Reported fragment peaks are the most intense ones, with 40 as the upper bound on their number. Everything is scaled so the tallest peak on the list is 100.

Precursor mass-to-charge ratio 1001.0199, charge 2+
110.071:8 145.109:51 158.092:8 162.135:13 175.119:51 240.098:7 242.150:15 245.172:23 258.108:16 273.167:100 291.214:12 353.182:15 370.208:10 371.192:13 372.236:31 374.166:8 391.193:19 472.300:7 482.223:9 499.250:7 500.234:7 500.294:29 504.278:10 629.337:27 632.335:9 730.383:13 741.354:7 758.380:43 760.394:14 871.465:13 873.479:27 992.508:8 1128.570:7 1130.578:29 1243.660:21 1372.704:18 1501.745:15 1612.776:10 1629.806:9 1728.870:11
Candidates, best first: {"(itraq4)-QVQEEIQELQQISER": "near certain"}
Modifications: an iTRAQ 4-plex tag on the N-terminus
Precursor mass error: -2.2 ppm
Source protein: EF-hand calcium-binding domain-containing protein 6 (Efcab6, Q6P1E8)
Residues: 962-976
Measured neutral mass: 2000.025 Da
Stretches of unproven order: Q7-E8, S13-E14
Assignments: [(273.167, "b_1"), (145.109, "whole tag"), (175.119, "y_1"), (758.380, "b_5"), (372.236, "b_2"), (1130.578, "y_9"), (500.294, "b_3"), (873.479, "y_7"), (629.337, "b_4"), (245.172, "a_1"), (1243.660, "y_10"), (391.193, "y_3"), (1372.704, "y_11"), (258.108, "int. QE"), (1501.745, "y_12"), (242.150, "int. IQ"), (353.182, "int. EIQ-H2O"), (760.394, "y_6"), (371.192, "int. EIQ"), (730.383, "a_5"), (871.465, "b_6"), (1728.870, "y_14"), (370.208, "int. LQQ"), (504.278, "y_4"), (1612.776, "y_13-NH3"), (632.335, "y_5"), (1629.806, "y_13"), (374.166, "y_3-NH3"), (992.508, "p-NH3^2"), (158.092, "y_1-NH3"), (472.300, "a_3"), (240.098, "int. QE-H2O"), (741.354, "b_5-NH3"), (499.250, "int. QELQ"), (500.234, "int. QEEI"), (1128.570, "b_8")]

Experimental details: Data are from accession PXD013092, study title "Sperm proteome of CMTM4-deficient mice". Taxonomy: Mus musculus. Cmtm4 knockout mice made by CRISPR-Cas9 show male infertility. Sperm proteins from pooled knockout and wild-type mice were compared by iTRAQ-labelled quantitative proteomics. Conditions of this sample: material: sperm; itraq mix: Cmtm4 knockout and wild type. Protease: trypsin. The instrument in this experiment was Q Exactive.